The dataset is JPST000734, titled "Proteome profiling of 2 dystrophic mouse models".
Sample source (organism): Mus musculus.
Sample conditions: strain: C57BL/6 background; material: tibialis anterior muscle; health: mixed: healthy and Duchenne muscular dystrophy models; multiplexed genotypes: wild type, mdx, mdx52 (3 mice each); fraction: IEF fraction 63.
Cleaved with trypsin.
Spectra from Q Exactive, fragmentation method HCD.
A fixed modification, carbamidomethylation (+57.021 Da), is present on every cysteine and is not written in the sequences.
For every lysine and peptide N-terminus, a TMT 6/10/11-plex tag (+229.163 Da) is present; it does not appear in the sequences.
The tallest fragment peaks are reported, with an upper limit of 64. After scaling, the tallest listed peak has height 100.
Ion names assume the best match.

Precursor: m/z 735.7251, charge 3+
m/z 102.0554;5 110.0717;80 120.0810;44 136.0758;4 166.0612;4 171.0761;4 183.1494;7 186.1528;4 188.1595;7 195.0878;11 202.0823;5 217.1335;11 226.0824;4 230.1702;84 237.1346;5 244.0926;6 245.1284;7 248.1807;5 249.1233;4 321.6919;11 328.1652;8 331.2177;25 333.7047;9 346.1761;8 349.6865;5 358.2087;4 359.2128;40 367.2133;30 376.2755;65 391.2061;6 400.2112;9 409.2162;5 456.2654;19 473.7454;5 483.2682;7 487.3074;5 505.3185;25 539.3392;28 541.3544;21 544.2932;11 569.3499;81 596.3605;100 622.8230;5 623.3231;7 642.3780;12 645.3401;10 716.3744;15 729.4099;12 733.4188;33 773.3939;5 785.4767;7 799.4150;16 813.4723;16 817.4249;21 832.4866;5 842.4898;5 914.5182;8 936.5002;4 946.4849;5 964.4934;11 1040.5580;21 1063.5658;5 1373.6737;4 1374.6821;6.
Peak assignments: y1+ +K (376.2755) | y2+ +Y (539.3392) | y3+ +G (596.3605) | y4+ +H (733.4188) | y4++ (367.2133) | y5+ +V (832.4866) | b1+ +E (359.2128) | b2+ +P (456.2654) | b3+ +L (569.3499) | b5+ +PF (813.4723) | b6+ +T (914.5182) | b10+ (1373.6737) | y10-H2O+ (1374.6821) | a1+ (331.2177) | a3+ (541.3544) | a5+ (785.4767) | internal HG (195.0878) | internal SN (202.0823) | internal PF-CO (217.1335) | internal NE-H2O (226.0824) | internal VH (237.1346) | internal NE (244.0926) | internal PF (245.1284) | internal FT (249.1233) | internal PFT-H2O (328.1652) | internal PFT (346.1761) | immonium E (102.0554) | immonium H (110.0717) | immonium F (120.0810) | immonium Y (136.0758) | intact tag (230.1702)
Possible sequences: {"EPLPFTSNEEVHGYK": "99%"}
Modified residues: only the fixed ones; Chemical formula: C95[13C]8H155N21[15N]2O30; Calculated monoisotopic mass: 2204.1519 Da; Precursor mass error: +0.7 ppm; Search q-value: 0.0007; Protein match: Isoform 3 of Titin (Ttn, A2ASS6-3); Observed mass: 2204.153 Da; Residues the ladder does not order: P4-F5, S7-E10